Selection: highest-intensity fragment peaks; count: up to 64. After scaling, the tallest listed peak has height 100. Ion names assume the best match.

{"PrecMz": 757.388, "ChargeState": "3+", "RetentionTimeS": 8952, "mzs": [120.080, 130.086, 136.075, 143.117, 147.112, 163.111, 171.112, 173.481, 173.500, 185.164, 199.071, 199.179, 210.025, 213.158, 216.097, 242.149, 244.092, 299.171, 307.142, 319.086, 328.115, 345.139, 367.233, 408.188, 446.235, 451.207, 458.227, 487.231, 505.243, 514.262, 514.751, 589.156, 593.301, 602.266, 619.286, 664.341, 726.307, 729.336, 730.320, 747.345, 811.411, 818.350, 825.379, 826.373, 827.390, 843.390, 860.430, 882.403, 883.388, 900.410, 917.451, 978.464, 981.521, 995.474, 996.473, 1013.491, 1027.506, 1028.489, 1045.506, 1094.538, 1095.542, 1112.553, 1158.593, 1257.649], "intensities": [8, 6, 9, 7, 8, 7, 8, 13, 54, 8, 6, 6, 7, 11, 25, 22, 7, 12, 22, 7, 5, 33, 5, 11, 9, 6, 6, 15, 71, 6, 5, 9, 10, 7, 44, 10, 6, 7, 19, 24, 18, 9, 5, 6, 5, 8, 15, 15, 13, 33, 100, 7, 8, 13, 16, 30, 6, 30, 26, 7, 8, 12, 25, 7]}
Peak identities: 130.086 -> y1-NH3+, 143.117 -> internal-LG-CO, 147.112 -> y1+, 171.112 -> internal-LG, 185.164 -> internal-LV-CO, 199.071 -> b2-NH3+, 213.158 -> internal-LV, 216.097 -> b2+, 242.149 -> internal-LQ, 244.092 -> internal-NE, 299.171 -> internal-LQG, 307.142 -> y2+, 328.115 -> b3-NH3+, 345.139 -> b3+, 408.188 -> y3+, 458.227 -> b4+, 487.231 -> y4-H2O+, 505.243 -> y4+, 514.751 -> y9-NH3++, 602.266 -> y5-NH3+, 619.286 -> y5+, 726.307 -> b8-H2O+, 729.336 -> y6-H2O+, 730.320 -> y6-NH3+, 747.345 -> y6+, 825.379 -> b9-H2O+, 843.390 -> b9+, 860.430 -> y7+, 882.403 -> b10-H2O+, 883.388 -> b10-NH3+, 900.410 -> b10+, 917.451 -> y8+, 995.474 -> b11-H2O+, 996.473 -> b11-NH3+, 1013.491 -> b11+, 1027.506 -> y9-H2O+, 1028.489 -> y9-NH3+, 1045.506 -> y9+, 1094.538 -> b12-H2O+, 1095.542 -> b12-NH3+, 1112.553 -> b12+, 1158.593 -> y10+, 1257.649 -> y11+
Possible sequences:
1. TNELGDGGVGLVLQGLQNPTC[Carbamidomethyl]K (secure, 99%)
Mods: carbamidomethylation on C21 | Matched intensity: 78% | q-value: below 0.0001 | Measured neutral mass: 2269.142 Da

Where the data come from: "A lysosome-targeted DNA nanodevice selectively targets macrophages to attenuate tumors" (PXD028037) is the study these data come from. Organism of origin: Mus musculus. Enzymatic digestion was performed using trypsin. Precursors were fragmented using HCD; instrument: Orbitrap Fusion Lumos.